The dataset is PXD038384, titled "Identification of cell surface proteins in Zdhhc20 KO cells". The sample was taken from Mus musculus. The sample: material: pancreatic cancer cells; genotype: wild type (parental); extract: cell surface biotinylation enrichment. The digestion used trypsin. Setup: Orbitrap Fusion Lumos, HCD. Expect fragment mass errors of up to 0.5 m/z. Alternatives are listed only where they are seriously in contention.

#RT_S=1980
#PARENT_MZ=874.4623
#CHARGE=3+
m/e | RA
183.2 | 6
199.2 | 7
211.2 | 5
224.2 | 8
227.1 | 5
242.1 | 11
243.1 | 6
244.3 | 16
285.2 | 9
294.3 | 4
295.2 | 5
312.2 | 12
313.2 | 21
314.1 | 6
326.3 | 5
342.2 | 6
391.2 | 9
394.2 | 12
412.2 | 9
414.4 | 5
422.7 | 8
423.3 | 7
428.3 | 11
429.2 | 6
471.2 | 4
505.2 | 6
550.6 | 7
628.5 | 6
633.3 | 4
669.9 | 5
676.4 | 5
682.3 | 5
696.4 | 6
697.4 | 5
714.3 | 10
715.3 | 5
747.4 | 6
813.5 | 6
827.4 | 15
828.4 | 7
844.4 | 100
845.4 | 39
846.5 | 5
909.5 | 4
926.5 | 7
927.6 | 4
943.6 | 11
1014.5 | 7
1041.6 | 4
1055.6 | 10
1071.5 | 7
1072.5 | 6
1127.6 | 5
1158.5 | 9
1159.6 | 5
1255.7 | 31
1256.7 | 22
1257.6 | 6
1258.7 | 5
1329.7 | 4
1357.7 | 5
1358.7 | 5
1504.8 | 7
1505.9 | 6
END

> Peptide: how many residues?
It has 24 residues.

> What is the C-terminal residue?
The residue is arginine (R).

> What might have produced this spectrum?
LLQETELVEPLTPSGAVPNQAQMR - 99%

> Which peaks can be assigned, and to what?
505.2 is y4, 633.3 is y5 +Q, 747.4 is y6 +N, 844.4 is y7 +P, 422.7 is y7++, 943.6 is y8 +V, 1014.5 is y9 +A, 1071.5 is y10 +G, 1158.5 is y11 +S, 1255.7 is y12 +P, 628.5 is y12++, 227.1 is b2 +LL, 714.3 is b6, 827.4 is b7 +L, 1055.6 is b9 +VE, 669.9 is y13-H2O++, 696.4 is b6-H2O, 909.5 is b8-NH3, 199.2 is a2, 715.3 is b6 isotope, 828.4 is b7 isotope, 845.4 is y7 isotope, 1072.5 is y10 isotope, 1159.6 is y11 isotope, 1256.7 is y12 isotope

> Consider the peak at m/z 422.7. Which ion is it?
The peak at m/z 422.7 is assigned to y7++, which represents the last 7 residues (PNQAQMR), charge 2+.